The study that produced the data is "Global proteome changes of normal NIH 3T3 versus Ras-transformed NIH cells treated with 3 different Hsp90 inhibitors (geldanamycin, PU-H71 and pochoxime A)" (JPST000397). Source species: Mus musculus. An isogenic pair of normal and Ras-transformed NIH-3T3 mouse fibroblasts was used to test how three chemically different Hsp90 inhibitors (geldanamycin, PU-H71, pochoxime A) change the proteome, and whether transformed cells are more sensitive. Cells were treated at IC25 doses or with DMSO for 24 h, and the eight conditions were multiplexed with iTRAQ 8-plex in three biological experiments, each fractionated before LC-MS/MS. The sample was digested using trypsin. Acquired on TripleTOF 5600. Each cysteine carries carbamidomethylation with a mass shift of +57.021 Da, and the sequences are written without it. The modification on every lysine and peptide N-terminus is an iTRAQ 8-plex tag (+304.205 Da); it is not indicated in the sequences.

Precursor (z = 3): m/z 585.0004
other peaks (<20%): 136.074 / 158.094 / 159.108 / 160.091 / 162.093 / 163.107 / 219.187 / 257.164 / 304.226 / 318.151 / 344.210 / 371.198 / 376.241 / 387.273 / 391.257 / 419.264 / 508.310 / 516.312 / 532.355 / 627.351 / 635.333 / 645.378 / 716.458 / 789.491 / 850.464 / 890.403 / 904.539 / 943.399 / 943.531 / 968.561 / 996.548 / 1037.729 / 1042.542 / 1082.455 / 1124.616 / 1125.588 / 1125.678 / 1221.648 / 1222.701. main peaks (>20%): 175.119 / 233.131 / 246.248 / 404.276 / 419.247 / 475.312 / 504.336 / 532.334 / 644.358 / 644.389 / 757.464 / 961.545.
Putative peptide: NLPYGFIQELVR - almost certain
Formula: C75[13C]7H129N20[15N]O21; Error: -4.8 ppm; Backbone bonds with an ion: 9 of 11; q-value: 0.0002; Residues the ladder does not order: I7-Q8, L10-V11
Peak identities:
- y1, 175.119
- y3, 387.273
- y4, 516.312
- y6, 757.464
- y7, 904.539
- y8, 961.545
- y9, 1124.616
- y10, 1221.648
- b1, 419.247
- b2, 532.334
- b6, 996.548
- y1-NH3, 158.094
- y2-NH3, 257.164
- y5-NH3, 627.351
- y8-H2O, 943.531
- a1, 391.257
- a2, 504.336
- immonium Y, 136.074